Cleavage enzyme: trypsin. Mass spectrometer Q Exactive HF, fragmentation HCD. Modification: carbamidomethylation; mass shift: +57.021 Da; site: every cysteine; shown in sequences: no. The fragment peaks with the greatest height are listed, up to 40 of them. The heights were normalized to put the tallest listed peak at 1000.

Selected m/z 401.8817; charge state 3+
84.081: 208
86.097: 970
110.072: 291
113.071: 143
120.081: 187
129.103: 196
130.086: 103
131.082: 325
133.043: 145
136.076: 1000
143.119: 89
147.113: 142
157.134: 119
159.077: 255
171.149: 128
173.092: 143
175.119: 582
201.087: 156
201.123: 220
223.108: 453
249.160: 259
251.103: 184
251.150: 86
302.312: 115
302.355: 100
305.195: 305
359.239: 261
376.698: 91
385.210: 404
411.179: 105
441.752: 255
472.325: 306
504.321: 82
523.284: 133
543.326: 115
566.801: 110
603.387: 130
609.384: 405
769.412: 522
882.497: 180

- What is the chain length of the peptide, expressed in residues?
  The peptide is 10 residues long.

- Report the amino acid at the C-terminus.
  Arginine, written R.

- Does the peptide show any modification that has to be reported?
  No modifications to list.

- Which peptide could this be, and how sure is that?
  ASYLCHLAIR, probability 0.99

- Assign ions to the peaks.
  L/I immonium 86.097, H immonium 110.072, a2 131.082, C(cam) immonium 133.043, Y immonium 136.076, b2 159.077, y1 175.119, internal-SY-CO 223.108, internal-SY 251.103, internal-HL 251.150, y5^2+ 305.195, y3 359.239, y6-NH3^2+ 376.698, y6^2+ 385.210, internal-LCH 411.179, y7^2+ 441.752, y4 472.325, y8^2+ 523.284, y9^2+ 566.801, y5 609.384, y6 769.412, y7 882.497

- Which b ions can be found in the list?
  b2.